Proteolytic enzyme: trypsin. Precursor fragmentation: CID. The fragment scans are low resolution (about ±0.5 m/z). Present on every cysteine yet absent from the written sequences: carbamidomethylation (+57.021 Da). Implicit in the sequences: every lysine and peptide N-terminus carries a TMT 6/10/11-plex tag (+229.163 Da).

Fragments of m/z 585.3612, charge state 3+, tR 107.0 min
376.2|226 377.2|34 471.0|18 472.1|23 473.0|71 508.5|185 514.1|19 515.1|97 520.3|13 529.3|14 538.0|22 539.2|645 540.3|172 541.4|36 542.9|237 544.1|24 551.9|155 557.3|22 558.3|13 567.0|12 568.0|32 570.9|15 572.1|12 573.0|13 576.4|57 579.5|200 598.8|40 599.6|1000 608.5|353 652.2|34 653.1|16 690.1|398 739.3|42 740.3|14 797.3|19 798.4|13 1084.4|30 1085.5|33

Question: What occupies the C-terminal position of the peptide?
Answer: Residue: lysine (K).

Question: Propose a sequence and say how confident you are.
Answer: ILPIMFASLYK
Reliability: high

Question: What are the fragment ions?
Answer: 376.2: y1 | 539.2: y2 | 652.2: y3 | 739.3: y4 | 473.0: b6++ | 508.5: b7++ | 551.9: b8++ | 608.5: b9++ | 690.1: b10++ | 542.9: b8-H2O++ | 599.6: b9-H2O++ | 579.5: prec-H2O+++ | 377.2: y1 iso1 | 540.3: y2 iso1 | 653.1: y3 iso1 | 740.3: y4 iso1

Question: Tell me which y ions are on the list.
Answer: y1, y2, y3 and y4.

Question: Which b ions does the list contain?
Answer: b6, b7, b8, b9 and b10.

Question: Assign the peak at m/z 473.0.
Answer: The m/z 473.0 peak is b6++, meaning the first 6 residues (ILPIMF), charge 2+.